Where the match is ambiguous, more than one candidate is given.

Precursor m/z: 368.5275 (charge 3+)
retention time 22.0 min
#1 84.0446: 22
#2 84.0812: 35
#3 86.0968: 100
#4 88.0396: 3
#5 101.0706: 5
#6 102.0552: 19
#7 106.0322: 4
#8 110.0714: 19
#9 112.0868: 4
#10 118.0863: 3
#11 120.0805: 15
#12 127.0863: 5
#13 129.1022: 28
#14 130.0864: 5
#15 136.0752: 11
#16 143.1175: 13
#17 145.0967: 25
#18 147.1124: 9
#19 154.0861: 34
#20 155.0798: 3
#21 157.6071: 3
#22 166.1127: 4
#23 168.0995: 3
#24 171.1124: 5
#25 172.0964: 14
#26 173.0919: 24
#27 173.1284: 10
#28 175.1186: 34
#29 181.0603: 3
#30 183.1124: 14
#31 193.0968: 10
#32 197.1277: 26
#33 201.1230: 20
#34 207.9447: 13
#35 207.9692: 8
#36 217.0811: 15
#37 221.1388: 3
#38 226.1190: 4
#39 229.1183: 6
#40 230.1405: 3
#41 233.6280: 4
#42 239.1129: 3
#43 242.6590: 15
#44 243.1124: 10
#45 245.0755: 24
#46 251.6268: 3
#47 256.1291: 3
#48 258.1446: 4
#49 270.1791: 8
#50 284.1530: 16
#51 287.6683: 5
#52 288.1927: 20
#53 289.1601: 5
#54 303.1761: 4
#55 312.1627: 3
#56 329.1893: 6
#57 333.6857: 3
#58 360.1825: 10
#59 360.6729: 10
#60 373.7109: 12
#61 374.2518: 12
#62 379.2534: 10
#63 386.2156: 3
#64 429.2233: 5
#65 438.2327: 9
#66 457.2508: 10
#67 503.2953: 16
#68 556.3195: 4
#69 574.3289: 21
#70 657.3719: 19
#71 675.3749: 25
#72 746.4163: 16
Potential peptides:
* LDEATAEAKR (prob. 99%)
Modifications: none
Formula: C45H78N14O18
Explained intensity: 44%
Cleavages seen: 7 of 9
Protein match: Cell division protein DivIVA (RAM_41685, A0A9R0P5S6)
Organism: Amycolatopsis mediterranei
Precursor neutral mass: 1102.561 Da
Peak labels: 84.0446 -> E-H2O immonium, 84.0812 -> K-NH3 immonium, 86.0968 -> L/I immonium, 88.0396 -> D immonium, 102.0552 -> E immonium, 112.0868 -> R-NH3 immonium, 175.1186 -> y1, 201.1230 -> a2, 229.1183 -> b2, 287.6683 -> y5(2+), 329.1893 -> y6-H2O(2+), 373.7109 -> y7(2+), 374.2518 -> y3, 429.2233 -> y8-H2O(2+), 438.2327 -> y8(2+), 503.2953 -> y4, 556.3195 -> y5-H2O, 574.3289 -> y5, 657.3719 -> y6-H2O, 675.3749 -> y6, 746.4163 -> y7

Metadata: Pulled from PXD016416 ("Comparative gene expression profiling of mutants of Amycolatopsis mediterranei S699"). Organism(s): Amycolatopsis mediterranei S699. Sample conditions: material: cells. Proteins were cut into peptides with trypsin. Mass spectrometer used: Q Exactive.